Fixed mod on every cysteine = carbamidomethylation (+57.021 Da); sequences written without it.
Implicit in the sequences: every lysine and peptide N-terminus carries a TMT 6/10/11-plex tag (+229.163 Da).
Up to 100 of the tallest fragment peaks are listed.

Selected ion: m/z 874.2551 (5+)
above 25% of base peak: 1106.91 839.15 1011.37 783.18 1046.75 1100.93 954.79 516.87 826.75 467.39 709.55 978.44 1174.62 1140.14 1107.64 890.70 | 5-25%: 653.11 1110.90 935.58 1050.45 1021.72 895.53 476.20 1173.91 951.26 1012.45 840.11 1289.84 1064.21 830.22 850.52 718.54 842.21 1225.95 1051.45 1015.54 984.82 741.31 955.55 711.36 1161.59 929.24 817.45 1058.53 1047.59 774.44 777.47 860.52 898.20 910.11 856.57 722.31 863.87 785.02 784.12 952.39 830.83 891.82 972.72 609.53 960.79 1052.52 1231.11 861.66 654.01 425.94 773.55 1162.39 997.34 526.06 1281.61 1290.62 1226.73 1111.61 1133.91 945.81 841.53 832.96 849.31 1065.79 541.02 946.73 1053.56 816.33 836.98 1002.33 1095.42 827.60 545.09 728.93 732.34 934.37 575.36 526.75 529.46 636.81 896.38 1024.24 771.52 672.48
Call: SEEM[+15.9949]QTVQQEQLLQETQALQQSFLSEKDSLLQR (confident)
Modifications: oxidation on M4 | Calculated monoisotopic mass: 4366.2368 Da | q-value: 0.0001 | Protein: Plectin (PLEC, Q15149) | Taxon: Homo sapiens | Neutral mass: 4366.239 Da | Residues the ladder does not order: S1-E3, T6-V7, Q8-E10, Q11-L12, E15-T16, L24-S25, E26-S29, L30-R33
Peak annotations: y26^3+ = 1106.91; b12^2+ = 839.15; y15^2+ = 1011.37; y11^2+ = 783.18; y16^2+ = 1046.75; y14^2+ = 954.79; y12^2+ = 826.75; y10^2+ = 709.55; y23^3+ = 978.44; y13^2+ = 890.70; y17^2+ = 1110.90; b7 = 1050.45; y20^2+ = 1289.84; b5 = 850.52; y19^2+ = 1225.95; b7 M+1 = 1051.45; b8-NH3 or y18^2+ = 1161.59; b4 = 722.31; y8^2+ = 609.53; b6-NH3 = 934.37; b3 = 575.36; y4 = 529.46

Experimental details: Sampled organism(s): Homo sapiens. Experimental condition: fraction: 5. The peptides result from digestion with trypsin. Run on Orbitrap Fusion Lumos, fragmented with CID. MS2 resolution: low (0.5 m/z tolerance).